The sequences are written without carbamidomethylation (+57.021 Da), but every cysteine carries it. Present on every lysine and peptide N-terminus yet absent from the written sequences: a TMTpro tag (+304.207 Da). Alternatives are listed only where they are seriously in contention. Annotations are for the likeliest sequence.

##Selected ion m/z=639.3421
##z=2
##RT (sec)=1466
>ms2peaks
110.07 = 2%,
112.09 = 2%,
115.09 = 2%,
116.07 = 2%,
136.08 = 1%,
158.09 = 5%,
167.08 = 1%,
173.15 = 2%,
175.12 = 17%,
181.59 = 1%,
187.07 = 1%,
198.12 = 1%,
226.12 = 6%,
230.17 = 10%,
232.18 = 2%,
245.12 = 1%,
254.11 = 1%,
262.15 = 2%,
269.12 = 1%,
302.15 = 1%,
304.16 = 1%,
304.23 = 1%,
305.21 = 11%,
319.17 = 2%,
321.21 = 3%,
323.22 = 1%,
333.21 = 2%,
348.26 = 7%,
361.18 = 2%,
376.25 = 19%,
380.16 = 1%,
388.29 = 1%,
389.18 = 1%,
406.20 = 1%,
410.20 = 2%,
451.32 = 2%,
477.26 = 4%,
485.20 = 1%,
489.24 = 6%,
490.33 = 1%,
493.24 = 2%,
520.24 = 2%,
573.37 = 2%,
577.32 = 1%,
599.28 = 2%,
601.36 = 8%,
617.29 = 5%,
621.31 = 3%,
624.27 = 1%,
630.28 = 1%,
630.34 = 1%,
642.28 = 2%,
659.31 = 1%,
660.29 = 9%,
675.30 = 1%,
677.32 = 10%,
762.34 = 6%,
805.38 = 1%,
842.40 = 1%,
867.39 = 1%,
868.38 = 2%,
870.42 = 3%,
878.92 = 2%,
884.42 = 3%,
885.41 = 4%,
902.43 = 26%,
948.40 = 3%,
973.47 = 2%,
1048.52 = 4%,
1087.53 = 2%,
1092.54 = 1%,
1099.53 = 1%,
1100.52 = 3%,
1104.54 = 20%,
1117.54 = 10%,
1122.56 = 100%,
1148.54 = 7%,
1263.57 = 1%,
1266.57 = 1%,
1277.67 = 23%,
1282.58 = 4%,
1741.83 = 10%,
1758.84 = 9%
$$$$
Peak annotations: imm R-17 at 112.09; y1-17 at 158.09; y1 at 175.12; y2-17 at 245.12; y2 at 262.15; y3-17 at 302.15; intact tag at 305.21; y3 at 319.17; a1 at 348.26; b1 at 376.25; y4-17 at 389.18; y4 at 406.20; int. PQPS at 410.20; y5 at 493.24; a3 at 573.37; b3 at 601.36; precursor-18^2 at 630.34; y7-18 at 659.31; y7-17 at 660.29; y7 at 677.32; y8 at 805.38; y9-18 at 884.42; y9-17 at 885.41; y9 at 902.43; precursor at 1277.67
What it could be: {"APQPSSSGSR": "99%"}
Elemental formula: C46[13C]7H89N15[15N]2O19
Error: +0.0 ppm
Bond coverage: 8 of 9
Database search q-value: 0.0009
Protein match: Transmembrane protein 238 (Tmem238, A9JSM3)
Protein positions: 146-155
Neutral mass: 1276.670 Da
Residues whose order the peaks leave open: P4-S5

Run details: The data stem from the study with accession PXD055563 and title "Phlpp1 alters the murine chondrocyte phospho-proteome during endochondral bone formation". The sample analysed here came from Mus musculus. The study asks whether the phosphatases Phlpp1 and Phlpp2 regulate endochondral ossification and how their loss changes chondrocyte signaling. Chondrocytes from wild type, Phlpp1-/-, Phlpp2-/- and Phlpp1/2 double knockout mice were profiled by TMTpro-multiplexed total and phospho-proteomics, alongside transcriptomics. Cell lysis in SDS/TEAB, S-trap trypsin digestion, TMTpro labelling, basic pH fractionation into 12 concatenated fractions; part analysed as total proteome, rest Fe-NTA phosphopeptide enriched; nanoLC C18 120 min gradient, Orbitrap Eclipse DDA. Sample details: material: chondrocytes; extract: total protein (unenriched); fraction: 07. Proteins were digested with trypsin.